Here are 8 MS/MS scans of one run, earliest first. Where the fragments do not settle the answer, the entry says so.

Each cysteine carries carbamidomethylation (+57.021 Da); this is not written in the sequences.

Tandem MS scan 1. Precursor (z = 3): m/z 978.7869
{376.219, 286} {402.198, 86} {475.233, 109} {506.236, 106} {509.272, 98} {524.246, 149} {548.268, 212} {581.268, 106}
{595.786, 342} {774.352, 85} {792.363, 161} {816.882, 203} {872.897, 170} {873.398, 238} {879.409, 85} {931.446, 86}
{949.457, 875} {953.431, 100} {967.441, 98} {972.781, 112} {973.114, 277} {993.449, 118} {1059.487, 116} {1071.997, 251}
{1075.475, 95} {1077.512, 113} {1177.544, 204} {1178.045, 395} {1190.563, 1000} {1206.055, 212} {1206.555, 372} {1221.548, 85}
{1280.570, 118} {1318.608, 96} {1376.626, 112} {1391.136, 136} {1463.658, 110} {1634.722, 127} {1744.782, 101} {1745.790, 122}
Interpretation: unidentified

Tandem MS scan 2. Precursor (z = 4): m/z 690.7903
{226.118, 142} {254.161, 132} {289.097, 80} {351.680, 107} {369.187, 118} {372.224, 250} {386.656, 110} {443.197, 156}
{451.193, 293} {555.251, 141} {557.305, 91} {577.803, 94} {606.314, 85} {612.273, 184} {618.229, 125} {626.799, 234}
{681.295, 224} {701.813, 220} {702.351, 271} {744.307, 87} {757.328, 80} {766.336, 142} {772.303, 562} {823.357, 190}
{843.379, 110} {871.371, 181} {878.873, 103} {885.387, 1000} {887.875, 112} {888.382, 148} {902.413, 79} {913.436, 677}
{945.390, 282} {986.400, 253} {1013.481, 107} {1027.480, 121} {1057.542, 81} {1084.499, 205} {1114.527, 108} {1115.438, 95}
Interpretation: RPDGEGCVDENECQTKPGICEN[Ammonia-loss]GR
Assignment confidence: 70%
Peak identities: y5 = 618.229 | y8 = 885.387 | y8^2+ = 443.197 | y9 = 1013.481 | y10 = 1114.527 | y12^2+ = 701.813 | y13^2+ = 766.336 | y14^2+ = 823.357 | y15^2+ = 887.875 | y16^2+ = 945.390 | b2 = 254.161 | b3 = 369.187 | b5 = 555.251 | b6 = 612.273 | b7 = 772.303 | b7^2+ = 386.656 | b8 = 871.371 | b9 = 986.400 | b10 = 1115.438 | y13-H2O^2+ = 757.328 | y15-H2O^2+ = 878.873 | a7 = 744.307 | a8 = 843.379 | internal CQ = 289.097 | y15^2+ isotope = 888.382

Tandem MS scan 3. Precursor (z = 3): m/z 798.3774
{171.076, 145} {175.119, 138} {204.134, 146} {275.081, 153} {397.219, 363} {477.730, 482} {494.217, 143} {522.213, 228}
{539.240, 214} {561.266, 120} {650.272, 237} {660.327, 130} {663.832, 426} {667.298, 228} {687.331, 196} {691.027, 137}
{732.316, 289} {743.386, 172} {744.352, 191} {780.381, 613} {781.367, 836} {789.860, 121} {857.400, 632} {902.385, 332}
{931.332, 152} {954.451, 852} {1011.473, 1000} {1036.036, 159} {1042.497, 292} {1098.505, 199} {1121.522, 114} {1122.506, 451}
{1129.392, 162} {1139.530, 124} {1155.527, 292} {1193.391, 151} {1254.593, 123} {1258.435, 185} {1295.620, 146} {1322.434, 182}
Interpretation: no reliable match

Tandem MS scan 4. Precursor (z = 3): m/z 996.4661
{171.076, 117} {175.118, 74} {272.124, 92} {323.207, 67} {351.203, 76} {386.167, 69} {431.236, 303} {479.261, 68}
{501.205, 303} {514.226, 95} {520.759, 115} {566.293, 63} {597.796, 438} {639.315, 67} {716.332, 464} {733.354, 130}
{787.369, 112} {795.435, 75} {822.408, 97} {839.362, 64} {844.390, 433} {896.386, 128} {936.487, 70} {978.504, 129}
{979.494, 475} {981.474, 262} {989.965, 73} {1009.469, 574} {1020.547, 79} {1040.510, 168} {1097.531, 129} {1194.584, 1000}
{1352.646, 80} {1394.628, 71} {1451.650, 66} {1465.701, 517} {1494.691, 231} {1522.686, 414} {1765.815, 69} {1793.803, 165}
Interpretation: GDRGDP[Oxidation]GPAGLP[Oxidation]GSQGAP[Oxidation]GTPGPVGAP[Oxidation]GDAGQR
Assignment confidence: 65%
Peak identities: y1 = 175.118 | y4 = 431.236 | y7 = 716.332 | y8 = 787.369 | y9 = 844.390 | y11 = 1040.510 | y11^2+ = 520.759 | y12 = 1097.531 | y13 = 1194.584 | y13^2+ = 597.796 | y15 = 1352.646 | y16 = 1465.701 | y16^2+ = 733.354 | y22^2+ = 989.965 | b5 = 501.205 | b9 = 839.362 | b10 = 896.386 | b11 = 1009.469 | b15 = 1394.628 | b16 = 1451.650 | b17 = 1522.686 | b20 = 1793.803 | y14-H2O^2+ = 639.315 | a11 = 981.474 | a17 = 1494.691 | a20 = 1765.815 | internal P[Oxidation]G = 171.076 | internal P[Oxidation]GT = 272.124 | internal PGPV = 351.203 | internal P[Oxidation]GSQ = 386.167 | internal PGPVGA = 479.261 | internal P[Oxidation]GSQGA = 514.226

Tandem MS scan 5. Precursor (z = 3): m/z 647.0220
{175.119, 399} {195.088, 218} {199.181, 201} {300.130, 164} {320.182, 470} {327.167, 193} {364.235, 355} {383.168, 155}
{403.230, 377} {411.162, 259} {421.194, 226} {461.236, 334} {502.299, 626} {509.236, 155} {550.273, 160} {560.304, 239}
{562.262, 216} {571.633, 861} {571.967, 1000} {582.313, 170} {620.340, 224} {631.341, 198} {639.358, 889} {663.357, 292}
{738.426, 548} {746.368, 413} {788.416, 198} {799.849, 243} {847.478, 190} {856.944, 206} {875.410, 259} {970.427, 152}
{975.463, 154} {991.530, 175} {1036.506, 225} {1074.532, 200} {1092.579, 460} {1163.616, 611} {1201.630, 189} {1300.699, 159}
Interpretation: IIHGNQIATN[Ammonia-loss]GVVHVIDR
Assignment confidence: 70%
Peak identities: y1 = 175.119 | y3 = 403.230 | y4 = 502.299 | y5 = 639.358 | y5^2+ = 320.182 | y6 = 738.426 | y9 = 991.530 | y10 = 1092.579 | y11 = 1163.616 | y11^2+ = 582.313 | y15^2+ = 788.416 | y16^2+ = 856.944 | y16^3+ = 571.633 | b3 = 364.235 | b6 = 663.357 | b8 = 847.478 | b12 = 1201.630 | b13 = 1300.699 | a2 = 199.181 | internal HG = 195.088 | internal GNQ = 300.130 | y16^3+ isotope = 571.967

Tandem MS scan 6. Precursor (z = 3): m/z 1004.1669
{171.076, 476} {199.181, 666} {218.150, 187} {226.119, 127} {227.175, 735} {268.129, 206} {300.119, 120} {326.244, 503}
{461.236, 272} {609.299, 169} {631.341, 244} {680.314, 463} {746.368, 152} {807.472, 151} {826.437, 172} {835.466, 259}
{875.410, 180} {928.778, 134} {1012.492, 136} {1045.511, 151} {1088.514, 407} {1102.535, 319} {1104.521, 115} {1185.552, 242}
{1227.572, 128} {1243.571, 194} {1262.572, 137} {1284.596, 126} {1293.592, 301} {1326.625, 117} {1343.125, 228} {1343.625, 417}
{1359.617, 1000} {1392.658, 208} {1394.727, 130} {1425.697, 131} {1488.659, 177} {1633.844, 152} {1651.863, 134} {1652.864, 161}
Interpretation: LIVVTDGHPLEGYKEPCGGLEDAVNEAK
Assignment confidence: 99%
From protein: Collagen alpha-1(VI) chain (COL6A1, P12109)
Protein positions: 153-180
Peak identities: y2 = 218.150 | y4 = 461.236 | y6 = 631.341 | y7 = 746.368 | y8 = 875.410 | y10 = 1045.511 | y11 = 1102.535 | y12 = 1262.572 | y13 = 1359.617 | y13^2+ = 680.314 | y14 = 1488.659 | y20^2+ = 1088.514 | y22^2+ = 1185.552 | y24^2+ = 1293.592 | y25^2+ = 1343.125 | y26^2+ = 1392.658 | y26^3+ = 928.778 | b2 = 227.175 | b3 = 326.244 | b8 = 835.466 | b13 = 1394.727 | b15 = 1651.863 | b15^2+ = 826.437 | y24-H2O^2+ = 1284.596 | b15-H2O = 1633.844 | a2 = 199.181 | a8 = 807.472 | y25^2+ isotope = 1343.625 | b15 isotope = 1652.864

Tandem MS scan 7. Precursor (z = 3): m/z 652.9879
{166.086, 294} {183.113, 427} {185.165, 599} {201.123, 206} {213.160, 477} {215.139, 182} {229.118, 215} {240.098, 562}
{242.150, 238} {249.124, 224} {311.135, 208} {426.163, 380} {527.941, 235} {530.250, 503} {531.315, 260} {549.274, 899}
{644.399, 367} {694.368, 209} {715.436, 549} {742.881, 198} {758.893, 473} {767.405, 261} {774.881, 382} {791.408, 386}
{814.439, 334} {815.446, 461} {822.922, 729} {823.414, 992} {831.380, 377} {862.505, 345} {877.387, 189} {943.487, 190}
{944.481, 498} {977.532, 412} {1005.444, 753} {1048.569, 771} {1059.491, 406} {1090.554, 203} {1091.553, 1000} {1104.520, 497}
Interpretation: LQGAHLTSILSHEEQM[Oxidation]F
Assignment confidence: 70%
Peak identities: y1 = 166.086 | b2 = 242.150 | b13^2+ = 694.368 | b14^2+ = 758.893 | b15^2+ = 822.922 | y2-CH4SO = 249.124 | b8-NH3 = 791.408

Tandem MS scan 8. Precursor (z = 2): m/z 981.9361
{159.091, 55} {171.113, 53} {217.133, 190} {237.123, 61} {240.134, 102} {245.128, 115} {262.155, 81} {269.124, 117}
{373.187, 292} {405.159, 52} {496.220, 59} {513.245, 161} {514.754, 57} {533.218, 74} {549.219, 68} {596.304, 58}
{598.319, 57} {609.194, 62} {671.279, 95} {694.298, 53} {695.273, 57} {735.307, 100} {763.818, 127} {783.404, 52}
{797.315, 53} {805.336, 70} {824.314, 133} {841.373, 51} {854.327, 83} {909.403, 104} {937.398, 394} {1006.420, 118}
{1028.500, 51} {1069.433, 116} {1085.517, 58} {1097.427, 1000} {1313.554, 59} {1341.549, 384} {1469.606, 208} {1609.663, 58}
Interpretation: GWGPHCEICPFQGTVAF
Assignment confidence: 99%
From protein: Fibrillin-1 (FBN1, P35555)
Protein positions: 2370-2386
Peak identities: y2 = 237.123 | b6 = 695.273 | b7 = 824.314 | b8 = 937.398 | b9 = 1097.427 | b9^2+ = 549.219 | b11 = 1341.549 | b11^2+ = 671.279 | b12 = 1469.606 | b12^2+ = 735.307 | b13^2+ = 763.818 | b14-H2O = 1609.663 | b14-H2O^2+ = 805.336 | a8 = 909.403 | a9 = 1069.433 | a11 = 1313.554 | internal VA = 171.113 | internal PF-CO = 217.133 | internal PF = 245.128 | internal PFQ = 373.187 | internal CPF = 405.159 | internal CPFQ = 533.218 | Imm-W = 159.091

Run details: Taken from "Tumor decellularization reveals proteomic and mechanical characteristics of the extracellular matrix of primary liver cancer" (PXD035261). Sample source (organism): Homo sapiens. The study characterizes the extracellular matrix of primary liver cancers (hepatocellular carcinoma and cholangiocarcinoma) by decellularizing tumor and adjacent liver tissue and profiling the matrix proteome, alongside mechanical testing. Tumor and adjacent non-tumor matrix scaffolds from patients were analyzed by label-free proteomics, some with repeat injections. Proteins were proteolysed with trypsin. Data were collected with HCD fragmentation on Orbitrap Fusion Lumos.